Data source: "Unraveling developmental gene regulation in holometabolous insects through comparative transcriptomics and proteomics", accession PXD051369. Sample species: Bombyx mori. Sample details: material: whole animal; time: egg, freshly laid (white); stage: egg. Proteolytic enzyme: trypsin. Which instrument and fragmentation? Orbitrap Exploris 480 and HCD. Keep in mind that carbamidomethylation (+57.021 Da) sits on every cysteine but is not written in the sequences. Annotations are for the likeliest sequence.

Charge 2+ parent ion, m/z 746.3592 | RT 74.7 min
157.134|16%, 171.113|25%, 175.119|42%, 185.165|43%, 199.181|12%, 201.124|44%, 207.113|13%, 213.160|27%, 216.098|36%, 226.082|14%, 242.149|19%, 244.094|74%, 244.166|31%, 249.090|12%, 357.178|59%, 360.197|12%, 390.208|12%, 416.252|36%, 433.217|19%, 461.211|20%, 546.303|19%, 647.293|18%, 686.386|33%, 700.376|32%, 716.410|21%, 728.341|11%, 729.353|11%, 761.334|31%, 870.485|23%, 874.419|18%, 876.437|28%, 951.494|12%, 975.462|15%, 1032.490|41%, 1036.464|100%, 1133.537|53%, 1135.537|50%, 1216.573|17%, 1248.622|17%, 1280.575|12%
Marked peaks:
175.12,y1 +R
433.22,y4 +SGN
546.30,y5 +L
716.41,y7 +GI
876.44,y8 +C
1036.46,y9 +C
1135.54,y10 +V
1248.62,y11 +L
244.09,b2 +NE
357.18,b3 +L
226.08,b2-H2O
216.10,a2
171.11,int(GI)
185.17,int(LV-CO)
201.12,int(LS)
213.16,int(LV)
Candidates, best first: {"NELVCCGILSGNR": 0.99}
Formula: C59H102N20O21S2
Matched intensity: 55%
Precursor neutral mass: 1490.704 Da
Order taken from the database: N1-E2, G7-I8, S10-N12